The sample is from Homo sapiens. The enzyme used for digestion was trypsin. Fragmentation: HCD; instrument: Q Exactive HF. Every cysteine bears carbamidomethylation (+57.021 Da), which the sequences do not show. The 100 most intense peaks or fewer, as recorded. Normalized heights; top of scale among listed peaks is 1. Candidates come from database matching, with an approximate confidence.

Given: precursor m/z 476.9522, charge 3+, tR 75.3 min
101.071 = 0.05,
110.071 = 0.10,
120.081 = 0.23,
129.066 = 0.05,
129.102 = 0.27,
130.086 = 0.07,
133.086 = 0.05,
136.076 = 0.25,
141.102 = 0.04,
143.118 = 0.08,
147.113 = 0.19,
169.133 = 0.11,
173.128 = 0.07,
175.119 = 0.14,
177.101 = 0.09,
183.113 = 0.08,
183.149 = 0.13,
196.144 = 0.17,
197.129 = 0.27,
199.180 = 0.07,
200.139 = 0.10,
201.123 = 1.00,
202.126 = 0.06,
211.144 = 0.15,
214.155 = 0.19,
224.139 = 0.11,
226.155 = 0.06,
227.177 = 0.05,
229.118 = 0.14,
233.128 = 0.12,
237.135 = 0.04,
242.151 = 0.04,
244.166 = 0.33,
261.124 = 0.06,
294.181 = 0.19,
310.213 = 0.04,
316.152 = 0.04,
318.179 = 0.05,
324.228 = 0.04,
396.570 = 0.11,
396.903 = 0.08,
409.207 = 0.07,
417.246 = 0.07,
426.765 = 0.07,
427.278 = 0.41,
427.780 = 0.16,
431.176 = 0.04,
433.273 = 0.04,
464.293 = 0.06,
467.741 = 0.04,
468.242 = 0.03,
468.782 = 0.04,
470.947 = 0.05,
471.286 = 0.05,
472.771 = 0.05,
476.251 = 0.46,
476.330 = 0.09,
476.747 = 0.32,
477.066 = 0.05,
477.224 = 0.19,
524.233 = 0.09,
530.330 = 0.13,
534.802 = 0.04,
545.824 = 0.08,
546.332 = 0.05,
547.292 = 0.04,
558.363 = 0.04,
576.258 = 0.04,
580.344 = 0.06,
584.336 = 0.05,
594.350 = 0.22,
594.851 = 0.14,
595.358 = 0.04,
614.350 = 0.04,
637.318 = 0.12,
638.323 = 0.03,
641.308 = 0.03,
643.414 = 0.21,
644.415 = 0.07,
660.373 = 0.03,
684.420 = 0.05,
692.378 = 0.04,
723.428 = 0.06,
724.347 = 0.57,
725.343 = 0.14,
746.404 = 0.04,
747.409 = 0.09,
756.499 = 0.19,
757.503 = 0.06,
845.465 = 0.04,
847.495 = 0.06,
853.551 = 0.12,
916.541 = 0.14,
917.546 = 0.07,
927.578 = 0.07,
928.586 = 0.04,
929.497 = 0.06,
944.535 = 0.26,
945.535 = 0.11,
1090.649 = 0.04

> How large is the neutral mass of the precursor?
Multiplying (m/z − 1.00728) by 3 gives a neutral mass of 1427.835 Da.

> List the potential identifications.
  QLPYFIRPAVPK (confidence 99%)

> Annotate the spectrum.
101.07,a1+
120.08,Imm-F
129.10,y1-H2O+
130.09,y1-NH3+
136.08,Imm-Y
147.11,y1+
214.16,a2+
224.14,b2-H2O+
226.16,y2-H2O+
242.15,b2+
244.17,y2+
396.57,y10+++
396.90,y10+++ isotope
464.29,y8++
470.95,precursor-H2O+++
471.29,precursor-H2O+++ isotope
534.80,b9-H2O++
545.82,y9++
584.34,b10-H2O++
594.35,y10++
594.85,y10++ isotope
595.36,y10++ 2nd isotope
927.58,y8+
928.59,y8+ isotope
1090.65,y9+